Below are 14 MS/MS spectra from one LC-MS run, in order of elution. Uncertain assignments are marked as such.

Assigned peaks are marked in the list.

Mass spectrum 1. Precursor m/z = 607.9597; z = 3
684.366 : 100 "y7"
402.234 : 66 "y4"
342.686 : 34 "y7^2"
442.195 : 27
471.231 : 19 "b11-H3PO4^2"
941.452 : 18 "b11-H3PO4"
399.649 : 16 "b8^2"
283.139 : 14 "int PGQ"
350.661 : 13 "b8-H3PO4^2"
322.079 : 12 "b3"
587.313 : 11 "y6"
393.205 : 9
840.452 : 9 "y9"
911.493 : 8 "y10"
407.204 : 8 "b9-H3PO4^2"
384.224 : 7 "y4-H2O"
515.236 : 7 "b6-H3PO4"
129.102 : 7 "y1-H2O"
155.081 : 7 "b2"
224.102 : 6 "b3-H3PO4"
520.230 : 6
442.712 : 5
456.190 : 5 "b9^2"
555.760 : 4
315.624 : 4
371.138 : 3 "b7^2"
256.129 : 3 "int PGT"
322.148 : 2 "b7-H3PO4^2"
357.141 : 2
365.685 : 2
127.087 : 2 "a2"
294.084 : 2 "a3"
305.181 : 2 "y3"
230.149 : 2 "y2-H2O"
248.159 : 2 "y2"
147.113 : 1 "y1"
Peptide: PGS(ph)PGHQGLAGVPGQPGTK
Estimated confidence: 99%
Molecular formula: C75H121N24O27P
Precursor mass error: +0.1 ppm
Protein's organism: Homo sapiens
Measured neutral mass: 1820.857 Da
Residues whose order the peaks leave open: P1-G2, P4-Q7, G11-V12, G14-Q15

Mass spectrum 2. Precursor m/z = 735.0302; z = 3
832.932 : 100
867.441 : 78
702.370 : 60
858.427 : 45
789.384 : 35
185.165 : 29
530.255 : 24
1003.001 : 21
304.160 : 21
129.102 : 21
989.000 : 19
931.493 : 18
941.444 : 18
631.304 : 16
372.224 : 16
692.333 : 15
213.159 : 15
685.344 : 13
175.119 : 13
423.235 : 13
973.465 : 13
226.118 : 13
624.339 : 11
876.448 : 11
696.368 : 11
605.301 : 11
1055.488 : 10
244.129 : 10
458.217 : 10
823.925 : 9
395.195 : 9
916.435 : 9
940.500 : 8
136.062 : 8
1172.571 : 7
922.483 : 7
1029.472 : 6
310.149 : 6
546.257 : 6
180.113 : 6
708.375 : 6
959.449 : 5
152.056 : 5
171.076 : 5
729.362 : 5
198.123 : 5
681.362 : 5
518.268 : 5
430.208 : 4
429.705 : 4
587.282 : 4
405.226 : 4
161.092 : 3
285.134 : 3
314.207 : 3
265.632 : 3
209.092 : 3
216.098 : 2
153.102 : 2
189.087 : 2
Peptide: unidentified
Measured neutral mass: 2202.069 Da

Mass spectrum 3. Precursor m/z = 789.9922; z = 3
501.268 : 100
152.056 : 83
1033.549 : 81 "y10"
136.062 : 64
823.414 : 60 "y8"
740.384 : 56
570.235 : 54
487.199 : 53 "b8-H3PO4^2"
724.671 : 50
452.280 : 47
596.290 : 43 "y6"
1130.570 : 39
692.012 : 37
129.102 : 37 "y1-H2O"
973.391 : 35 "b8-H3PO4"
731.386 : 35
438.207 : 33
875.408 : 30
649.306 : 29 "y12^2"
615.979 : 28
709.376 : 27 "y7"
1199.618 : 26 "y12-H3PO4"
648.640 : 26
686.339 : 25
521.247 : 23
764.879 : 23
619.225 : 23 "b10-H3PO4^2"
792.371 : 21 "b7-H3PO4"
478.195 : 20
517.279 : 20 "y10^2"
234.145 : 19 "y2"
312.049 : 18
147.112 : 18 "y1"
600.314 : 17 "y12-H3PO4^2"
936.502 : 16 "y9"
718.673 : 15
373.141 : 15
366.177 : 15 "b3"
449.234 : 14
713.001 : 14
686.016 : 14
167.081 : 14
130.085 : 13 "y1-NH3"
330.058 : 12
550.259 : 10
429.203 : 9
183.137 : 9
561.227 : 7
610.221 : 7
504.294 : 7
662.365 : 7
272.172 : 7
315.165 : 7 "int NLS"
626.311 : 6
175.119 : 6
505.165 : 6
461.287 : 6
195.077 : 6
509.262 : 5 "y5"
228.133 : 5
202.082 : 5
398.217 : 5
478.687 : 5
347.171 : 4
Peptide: LDHS(ph)RSNT(ph)PS(ph)PLNLSSTSSK
Estimated confidence: 50%
Alternatives: LDHSRS(ph)NT(ph)PS(ph)PLNLSSTSSK, probability 45%
Protein's organism: Homo sapiens
Measured neutral mass: 2366.955 Da

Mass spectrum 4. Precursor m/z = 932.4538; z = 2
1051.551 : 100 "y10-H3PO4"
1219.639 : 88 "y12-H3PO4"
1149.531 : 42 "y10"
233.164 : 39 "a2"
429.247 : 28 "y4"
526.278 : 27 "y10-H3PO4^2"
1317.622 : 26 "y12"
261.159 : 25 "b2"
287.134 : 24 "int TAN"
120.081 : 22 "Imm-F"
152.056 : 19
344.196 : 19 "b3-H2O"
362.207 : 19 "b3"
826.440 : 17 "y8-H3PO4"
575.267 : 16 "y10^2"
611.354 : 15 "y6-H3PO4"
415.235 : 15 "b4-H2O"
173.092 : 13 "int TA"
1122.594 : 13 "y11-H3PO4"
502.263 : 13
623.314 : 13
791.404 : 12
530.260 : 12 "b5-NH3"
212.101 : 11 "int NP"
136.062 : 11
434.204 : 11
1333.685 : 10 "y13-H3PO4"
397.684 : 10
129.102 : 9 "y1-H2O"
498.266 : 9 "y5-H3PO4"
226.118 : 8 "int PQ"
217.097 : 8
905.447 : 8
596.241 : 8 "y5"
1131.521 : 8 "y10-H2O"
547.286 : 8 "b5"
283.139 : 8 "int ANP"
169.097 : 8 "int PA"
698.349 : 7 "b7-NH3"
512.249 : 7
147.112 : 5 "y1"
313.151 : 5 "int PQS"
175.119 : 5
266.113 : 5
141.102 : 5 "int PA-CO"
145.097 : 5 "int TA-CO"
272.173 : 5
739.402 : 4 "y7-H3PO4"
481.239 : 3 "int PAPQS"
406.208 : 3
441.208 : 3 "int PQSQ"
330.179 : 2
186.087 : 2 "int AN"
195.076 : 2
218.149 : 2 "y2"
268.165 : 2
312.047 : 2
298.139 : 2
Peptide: FITANPAPQSQLS(ph)PNAK
Estimated confidence: 99%
Molecular formula: C79H127N22O28P
Precursor mass error: +0.1 ppm
Protein's organism: Homo sapiens
Measured neutral mass: 1862.893 Da
Residues whose order the peaks leave open: F1-I2, A4-N5, P6-A7, P8-L12, P14-N15

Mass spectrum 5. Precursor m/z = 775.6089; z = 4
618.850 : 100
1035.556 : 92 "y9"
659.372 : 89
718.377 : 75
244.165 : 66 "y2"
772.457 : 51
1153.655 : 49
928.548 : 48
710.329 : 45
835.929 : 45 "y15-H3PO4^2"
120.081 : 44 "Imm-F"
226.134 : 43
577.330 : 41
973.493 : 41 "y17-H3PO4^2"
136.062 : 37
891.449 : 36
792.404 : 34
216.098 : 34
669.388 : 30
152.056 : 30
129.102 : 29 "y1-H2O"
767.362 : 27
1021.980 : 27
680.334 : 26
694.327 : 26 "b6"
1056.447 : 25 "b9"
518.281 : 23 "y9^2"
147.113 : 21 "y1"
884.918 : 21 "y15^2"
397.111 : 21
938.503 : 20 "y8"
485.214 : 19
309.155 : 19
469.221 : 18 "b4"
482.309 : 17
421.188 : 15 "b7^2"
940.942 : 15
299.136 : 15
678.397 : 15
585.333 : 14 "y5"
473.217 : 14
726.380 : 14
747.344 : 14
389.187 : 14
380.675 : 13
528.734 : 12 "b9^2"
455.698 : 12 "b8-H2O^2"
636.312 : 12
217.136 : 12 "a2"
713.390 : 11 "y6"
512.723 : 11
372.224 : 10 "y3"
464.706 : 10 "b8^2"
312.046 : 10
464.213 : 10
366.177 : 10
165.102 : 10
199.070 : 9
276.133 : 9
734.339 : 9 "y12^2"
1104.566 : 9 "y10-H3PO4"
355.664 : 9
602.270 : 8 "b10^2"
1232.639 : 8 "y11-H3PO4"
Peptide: MIHSPQM(ox)SQFQSLTHQS(ph)PPQQNVQPK
Estimated confidence: 75%
Alternatives: M(ox)IHSPQMSQFQSLTHQS(ph)PPQQNVQPK, probability 20%
Protein's organism: Homo sapiens
Measured neutral mass: 3098.406 Da

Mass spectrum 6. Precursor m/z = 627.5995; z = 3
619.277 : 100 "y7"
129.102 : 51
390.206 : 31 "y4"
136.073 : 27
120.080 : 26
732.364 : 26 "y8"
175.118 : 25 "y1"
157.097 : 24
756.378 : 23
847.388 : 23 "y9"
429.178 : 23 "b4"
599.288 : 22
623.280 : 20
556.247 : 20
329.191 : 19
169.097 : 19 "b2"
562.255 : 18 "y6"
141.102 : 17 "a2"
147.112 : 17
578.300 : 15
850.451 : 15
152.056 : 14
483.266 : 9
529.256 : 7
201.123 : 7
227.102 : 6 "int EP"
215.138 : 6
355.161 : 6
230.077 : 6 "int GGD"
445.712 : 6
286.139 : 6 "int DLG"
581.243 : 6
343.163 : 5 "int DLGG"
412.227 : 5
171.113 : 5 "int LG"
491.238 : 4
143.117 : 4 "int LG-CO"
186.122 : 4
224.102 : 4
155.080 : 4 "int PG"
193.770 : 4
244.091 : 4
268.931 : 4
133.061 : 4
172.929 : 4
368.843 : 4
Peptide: PAMEPGNGS(ph)LDLGGDSAGR
Estimated confidence: 90%
Molecular formula: C72H118N23O32PS
Precursor mass error: -0.3 ppm
Protein's organism: Homo sapiens
Measured neutral mass: 1879.777 Da
Residues whose order the peaks leave open: P1-A2, M3-E4, P5-L10, G14-D15, S16-G18

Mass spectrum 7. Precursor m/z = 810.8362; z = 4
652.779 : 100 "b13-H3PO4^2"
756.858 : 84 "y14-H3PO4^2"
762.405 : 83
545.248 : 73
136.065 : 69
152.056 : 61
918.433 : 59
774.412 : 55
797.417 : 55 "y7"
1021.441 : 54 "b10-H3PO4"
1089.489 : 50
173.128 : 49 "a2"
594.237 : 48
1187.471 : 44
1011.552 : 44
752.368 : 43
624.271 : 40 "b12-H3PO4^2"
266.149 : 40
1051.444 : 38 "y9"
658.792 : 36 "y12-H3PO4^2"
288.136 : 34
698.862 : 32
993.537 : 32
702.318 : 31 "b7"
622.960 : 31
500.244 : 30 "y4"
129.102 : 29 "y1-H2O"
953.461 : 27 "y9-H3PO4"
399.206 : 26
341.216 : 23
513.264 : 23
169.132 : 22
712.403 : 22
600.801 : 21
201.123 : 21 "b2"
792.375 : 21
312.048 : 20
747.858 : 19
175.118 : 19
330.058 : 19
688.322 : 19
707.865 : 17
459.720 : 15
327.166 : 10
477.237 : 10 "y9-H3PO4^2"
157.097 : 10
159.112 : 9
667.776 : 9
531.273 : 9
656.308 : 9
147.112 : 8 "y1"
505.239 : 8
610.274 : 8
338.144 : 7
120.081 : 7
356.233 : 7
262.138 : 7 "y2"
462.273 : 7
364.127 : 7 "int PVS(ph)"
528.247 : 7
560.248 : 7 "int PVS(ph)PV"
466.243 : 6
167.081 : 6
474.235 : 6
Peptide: SLGYHGSS(ph)YSPEGVEPVS(ph)PVS(ph)SPSLTHDK
Estimated confidence: 90%
Molecular formula: C131H201N34O56P3
Precursor mass error: +0.6 ppm
Protein's organism: Homo sapiens
Measured neutral mass: 3239.316 Da
Residues whose order the peaks leave open: S1-L2, G3-S7, S8-V20, S21-S22, P23-L25, T26-H27

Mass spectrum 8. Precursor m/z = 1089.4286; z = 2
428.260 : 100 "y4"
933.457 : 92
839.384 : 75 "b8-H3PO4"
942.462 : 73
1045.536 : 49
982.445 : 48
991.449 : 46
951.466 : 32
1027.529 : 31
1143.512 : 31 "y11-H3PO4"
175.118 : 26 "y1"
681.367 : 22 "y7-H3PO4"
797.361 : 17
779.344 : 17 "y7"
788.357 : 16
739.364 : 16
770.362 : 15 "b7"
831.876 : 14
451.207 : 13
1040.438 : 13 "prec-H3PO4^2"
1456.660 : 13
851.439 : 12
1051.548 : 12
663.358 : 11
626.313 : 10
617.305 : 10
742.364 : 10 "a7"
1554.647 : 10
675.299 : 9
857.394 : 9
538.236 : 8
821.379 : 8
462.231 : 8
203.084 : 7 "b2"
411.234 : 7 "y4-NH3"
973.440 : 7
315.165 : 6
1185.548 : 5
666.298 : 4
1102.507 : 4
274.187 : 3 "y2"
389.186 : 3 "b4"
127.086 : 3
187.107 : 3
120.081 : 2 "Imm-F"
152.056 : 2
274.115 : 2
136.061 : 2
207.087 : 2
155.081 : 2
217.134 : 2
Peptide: AMVSPFHS(ph)PPST(ph)PSS(ph)PGVR
Estimated confidence: 55%
Alternatives: AMVSPFHS(ph)PPS(ph)TPSS(ph)PGVR, probability 30%
Protein's organism: Homo sapiens
Measured neutral mass: 2176.843 Da

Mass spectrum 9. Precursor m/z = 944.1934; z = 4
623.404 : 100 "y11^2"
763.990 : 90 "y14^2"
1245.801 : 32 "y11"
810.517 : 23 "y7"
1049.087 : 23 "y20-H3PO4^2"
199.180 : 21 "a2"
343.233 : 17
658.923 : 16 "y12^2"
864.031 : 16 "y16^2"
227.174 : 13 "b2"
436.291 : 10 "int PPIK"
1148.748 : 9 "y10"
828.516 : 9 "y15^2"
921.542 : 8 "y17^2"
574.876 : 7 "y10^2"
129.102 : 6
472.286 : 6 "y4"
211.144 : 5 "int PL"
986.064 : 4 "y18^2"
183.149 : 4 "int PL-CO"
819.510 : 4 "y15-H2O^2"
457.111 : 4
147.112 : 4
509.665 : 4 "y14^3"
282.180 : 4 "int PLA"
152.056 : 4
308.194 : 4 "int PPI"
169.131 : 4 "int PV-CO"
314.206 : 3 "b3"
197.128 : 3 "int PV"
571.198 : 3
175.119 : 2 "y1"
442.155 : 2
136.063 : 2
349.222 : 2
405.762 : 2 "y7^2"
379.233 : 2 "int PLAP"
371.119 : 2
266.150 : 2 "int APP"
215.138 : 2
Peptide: ILSS(ph)MGNDDKSS(ph)IAGS(ph)EDAEPLAPPIKPIKPVTR
Estimated confidence: 30%
Alternatives: ILSS(ph)MGNDDKS(ph)SIAGS(ph)EDAEPLAPPIKPIKPVTR, probability 30%; ILSSMGNDDKS(ph)S(ph)IAGS(ph)EDAEPLAPPIKPIKPVTR, probability 20%
Measured neutral mass: 3772.744 Da

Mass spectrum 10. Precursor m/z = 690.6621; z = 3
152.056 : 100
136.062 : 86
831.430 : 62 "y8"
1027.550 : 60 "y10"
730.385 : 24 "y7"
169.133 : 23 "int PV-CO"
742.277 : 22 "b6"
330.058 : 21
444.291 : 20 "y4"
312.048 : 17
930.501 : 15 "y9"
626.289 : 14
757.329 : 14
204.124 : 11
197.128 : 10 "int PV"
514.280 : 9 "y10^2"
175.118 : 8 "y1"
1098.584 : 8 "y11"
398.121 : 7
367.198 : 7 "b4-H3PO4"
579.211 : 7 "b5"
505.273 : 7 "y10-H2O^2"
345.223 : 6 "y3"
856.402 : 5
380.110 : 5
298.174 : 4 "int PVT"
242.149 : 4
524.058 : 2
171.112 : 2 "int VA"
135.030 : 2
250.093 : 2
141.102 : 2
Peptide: PS(ph)SINYMVAPVTGNDVGIR
Estimated confidence: 55%
Alternatives: PSS(ph)INYMVAPVTGNDVGIR, probability 40%; PSSINY(ph)MVAPVTGNDVGIR, probability 5%
Protein's organism: Homo sapiens
Measured neutral mass: 2068.964 Da

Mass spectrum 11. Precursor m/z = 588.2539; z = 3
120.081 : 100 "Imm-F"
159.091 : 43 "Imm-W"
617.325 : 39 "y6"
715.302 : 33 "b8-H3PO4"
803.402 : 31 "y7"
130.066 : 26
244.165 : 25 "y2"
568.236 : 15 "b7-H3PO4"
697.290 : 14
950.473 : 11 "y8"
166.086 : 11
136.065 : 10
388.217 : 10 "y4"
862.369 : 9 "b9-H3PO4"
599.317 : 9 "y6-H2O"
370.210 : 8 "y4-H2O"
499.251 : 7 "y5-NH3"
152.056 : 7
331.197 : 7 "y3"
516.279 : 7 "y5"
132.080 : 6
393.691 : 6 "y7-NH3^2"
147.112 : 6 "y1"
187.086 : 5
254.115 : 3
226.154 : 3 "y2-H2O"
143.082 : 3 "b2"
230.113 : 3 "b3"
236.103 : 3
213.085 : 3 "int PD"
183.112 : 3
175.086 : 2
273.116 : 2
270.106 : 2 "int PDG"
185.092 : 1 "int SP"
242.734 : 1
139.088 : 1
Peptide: AASS(ph)PDGFFWTQGSPK
Estimated confidence: 95%
Molecular formula: C77H108N19O27P
Precursor mass error: -0.1 ppm
Protein's organism: Homo sapiens
Measured neutral mass: 1761.740 Da
Residues whose order the peaks leave open: S4-F8

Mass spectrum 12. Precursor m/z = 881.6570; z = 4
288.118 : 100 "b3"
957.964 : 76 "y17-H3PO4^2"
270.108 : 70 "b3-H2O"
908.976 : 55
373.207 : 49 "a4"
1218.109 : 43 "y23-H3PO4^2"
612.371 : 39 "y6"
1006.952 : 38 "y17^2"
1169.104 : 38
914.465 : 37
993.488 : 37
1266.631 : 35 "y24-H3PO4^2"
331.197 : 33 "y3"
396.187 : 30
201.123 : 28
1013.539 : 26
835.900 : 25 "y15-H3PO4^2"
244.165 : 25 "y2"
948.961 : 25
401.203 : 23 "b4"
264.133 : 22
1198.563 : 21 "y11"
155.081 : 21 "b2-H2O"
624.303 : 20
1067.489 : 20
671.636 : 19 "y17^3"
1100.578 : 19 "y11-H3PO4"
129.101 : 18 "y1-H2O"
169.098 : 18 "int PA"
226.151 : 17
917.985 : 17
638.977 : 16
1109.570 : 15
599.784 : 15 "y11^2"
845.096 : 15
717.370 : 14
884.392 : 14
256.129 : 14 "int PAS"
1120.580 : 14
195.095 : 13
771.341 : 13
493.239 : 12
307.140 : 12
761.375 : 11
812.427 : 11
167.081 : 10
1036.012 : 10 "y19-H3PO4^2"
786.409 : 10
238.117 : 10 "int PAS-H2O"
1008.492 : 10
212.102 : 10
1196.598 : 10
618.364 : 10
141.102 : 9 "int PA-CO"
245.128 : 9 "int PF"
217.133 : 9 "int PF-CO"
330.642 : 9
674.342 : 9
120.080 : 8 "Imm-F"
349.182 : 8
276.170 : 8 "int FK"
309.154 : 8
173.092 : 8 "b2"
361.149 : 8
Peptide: ATDIPASAS(ph)PPPVAGVPFFKQS(ph)PGHQS(ph)PLASPK
Estimated confidence: 75%
Alternatives: ATDIPAS(ph)ASPPPVAGVPFFKQS(ph)PGHQS(ph)PLASPK, probability 15%
Protein's organism: Homo sapiens
Measured neutral mass: 3522.599 Da

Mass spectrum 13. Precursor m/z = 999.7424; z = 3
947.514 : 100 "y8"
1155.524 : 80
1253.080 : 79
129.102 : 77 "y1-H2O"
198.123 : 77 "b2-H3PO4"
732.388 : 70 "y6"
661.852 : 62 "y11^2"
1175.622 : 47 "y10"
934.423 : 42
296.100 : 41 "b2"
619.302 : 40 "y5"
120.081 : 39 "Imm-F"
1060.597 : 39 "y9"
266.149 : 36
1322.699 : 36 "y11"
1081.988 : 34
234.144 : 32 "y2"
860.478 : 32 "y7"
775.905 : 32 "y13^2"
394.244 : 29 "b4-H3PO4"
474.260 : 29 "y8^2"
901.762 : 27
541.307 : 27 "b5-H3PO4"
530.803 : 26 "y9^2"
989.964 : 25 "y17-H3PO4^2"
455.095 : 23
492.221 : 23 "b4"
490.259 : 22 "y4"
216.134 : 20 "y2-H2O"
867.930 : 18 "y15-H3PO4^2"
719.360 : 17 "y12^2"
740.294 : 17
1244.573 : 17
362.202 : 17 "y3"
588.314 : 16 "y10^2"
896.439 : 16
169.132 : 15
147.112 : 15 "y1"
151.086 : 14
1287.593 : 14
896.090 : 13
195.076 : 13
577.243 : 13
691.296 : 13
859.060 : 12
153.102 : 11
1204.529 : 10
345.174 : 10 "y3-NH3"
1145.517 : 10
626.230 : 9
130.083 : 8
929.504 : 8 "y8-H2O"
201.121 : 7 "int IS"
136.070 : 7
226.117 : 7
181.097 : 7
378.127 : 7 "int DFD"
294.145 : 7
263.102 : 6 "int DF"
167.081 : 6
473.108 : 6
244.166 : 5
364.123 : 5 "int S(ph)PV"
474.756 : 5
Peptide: KS(ph)PVFS(ph)DEDS(ph)DLDFDISKLEQQSK
Estimated confidence: 98%
Molecular formula: C119H188N29O55P3
Precursor mass error: +1.2 ppm
Protein's organism: Homo sapiens
Measured neutral mass: 2996.205 Da
Residues whose order the peaks leave open: K1-S2, P3-V4, F5-D11

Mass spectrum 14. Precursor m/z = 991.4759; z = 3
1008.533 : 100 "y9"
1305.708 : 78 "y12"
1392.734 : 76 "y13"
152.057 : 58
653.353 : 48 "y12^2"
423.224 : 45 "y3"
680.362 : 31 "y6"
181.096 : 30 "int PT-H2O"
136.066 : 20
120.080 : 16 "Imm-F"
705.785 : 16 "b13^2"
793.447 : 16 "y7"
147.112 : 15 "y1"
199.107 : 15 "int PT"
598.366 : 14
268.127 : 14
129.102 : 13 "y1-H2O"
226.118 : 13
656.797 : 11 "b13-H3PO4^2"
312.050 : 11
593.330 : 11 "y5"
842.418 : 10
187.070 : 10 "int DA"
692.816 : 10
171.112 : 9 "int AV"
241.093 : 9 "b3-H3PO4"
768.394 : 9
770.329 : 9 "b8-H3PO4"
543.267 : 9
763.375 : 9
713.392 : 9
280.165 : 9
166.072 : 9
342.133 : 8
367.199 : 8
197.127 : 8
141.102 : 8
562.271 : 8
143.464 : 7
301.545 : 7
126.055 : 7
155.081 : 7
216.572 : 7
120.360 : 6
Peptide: NGS(ph)TEALDKLDADAVSPTVSQLSAVFEK
Estimated confidence: 60%
Alternatives: NGST(ph)EALDKLDADAVSPTVSQLSAVFEK, probability 25%
Protein's organism: Homo sapiens
Measured neutral mass: 2971.406 Da

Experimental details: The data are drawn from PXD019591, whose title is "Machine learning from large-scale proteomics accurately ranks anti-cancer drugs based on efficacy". Species sampled: Homo sapiens. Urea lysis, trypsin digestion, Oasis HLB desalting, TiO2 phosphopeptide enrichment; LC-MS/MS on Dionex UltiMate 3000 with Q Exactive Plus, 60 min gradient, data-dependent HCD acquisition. Recorded for this sample: material: cancer cell line. Protease: trypsin. MS instrument: Q Exactive Plus.